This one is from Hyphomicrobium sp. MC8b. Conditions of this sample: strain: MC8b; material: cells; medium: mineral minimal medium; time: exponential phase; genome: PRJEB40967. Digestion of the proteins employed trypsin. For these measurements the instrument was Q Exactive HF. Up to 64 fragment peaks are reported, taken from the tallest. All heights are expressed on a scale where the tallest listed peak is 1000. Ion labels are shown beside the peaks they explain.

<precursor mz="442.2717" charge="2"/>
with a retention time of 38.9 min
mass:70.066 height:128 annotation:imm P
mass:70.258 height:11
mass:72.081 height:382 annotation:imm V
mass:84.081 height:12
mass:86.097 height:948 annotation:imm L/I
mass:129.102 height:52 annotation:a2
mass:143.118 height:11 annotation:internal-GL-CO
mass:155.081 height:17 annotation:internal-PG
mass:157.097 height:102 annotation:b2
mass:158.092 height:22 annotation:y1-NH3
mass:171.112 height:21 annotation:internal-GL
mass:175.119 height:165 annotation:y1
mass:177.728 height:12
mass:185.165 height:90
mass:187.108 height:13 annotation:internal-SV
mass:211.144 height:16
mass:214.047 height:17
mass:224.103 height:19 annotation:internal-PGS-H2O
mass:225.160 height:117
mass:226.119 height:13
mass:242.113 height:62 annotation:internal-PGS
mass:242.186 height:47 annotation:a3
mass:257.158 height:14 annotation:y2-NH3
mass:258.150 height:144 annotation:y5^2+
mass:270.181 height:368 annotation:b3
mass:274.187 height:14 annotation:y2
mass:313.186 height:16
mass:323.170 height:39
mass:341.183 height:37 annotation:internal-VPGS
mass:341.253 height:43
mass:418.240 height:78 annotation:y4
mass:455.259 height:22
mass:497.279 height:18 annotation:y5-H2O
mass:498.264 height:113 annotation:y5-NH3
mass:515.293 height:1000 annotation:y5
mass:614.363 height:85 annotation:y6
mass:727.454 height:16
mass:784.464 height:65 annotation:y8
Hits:
  VGLVPGSVR 0.99
Modified residues: none | Mass error: +0.2 ppm | Matched intensity: 90% | Precursor neutral mass: 882.529 Da | Order taken from the database: G6-S7